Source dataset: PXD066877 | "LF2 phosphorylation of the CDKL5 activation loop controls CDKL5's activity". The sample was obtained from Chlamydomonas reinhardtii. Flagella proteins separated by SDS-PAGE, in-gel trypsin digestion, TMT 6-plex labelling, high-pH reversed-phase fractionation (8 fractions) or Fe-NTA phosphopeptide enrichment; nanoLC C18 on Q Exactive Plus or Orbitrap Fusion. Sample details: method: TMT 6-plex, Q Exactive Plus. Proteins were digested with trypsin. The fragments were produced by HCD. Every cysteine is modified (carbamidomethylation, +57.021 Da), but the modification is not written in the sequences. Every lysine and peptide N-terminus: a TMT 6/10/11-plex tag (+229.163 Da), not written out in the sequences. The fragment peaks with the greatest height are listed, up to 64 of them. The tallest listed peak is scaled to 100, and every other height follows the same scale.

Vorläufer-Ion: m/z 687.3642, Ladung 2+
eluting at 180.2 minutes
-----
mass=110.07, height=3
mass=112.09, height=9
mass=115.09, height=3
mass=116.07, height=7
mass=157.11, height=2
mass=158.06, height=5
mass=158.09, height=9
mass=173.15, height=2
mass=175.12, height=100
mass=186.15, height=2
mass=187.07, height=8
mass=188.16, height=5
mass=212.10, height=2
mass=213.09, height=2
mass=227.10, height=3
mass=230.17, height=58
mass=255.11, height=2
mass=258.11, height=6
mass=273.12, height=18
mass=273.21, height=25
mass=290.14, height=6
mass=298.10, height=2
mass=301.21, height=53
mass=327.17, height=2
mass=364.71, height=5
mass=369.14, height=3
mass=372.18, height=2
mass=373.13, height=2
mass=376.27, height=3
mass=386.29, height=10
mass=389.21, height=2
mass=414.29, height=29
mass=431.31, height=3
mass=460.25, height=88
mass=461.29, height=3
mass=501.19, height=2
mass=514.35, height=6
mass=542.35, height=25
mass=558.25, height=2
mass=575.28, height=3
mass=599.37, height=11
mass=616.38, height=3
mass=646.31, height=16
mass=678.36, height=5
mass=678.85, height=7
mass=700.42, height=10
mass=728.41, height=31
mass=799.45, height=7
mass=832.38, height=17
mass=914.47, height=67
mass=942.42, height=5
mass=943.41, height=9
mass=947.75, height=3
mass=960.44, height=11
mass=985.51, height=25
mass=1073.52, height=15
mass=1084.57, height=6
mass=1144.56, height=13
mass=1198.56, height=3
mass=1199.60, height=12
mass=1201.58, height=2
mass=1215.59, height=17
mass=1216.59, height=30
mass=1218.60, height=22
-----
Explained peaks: y1 +R (175.12), y2 +D (290.14), y3 +V (389.21), y4 +A (460.25), y5 +D (575.28), y6 +A (646.31), y8 +GE (832.38), y9 +Q (960.44), y10 +L (1073.52), b1 +A (301.21), b2 +L (414.29), b3 +Q (542.35), b4 +G (599.37), b5 +E (728.41), b6 +A (799.45), b7 +D (914.47), b8 +A (985.51), b9 +V (1084.57), b10 +D (1199.60), y1-H2O (157.11), y1-NH3 (158.09), y2-NH3 (273.12), y3-NH3 (372.18), y5-NH3 (558.25), y9-H2O (942.42), y9-NH3 (943.41), a1 (273.21), a2 (386.29), a3 (514.35), a5 (700.42), precursor-H2O++ (678.36), precursor-NH3++ (678.85), internal-GE (187.07), internal-GEA (258.11), internal-GEAD (373.13), imm R-NH3 (112.09), whole tag (230.17)
Proposed peptide: ALQGEADAVDR [0.99]
Chemical formula: C54[13C]4H97N16[15N]O21
Calculated monoisotopic mass: 1372.7149 Da
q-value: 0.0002
Measured neutral mass: 1372.714 Da
Residues the ladder does not order: none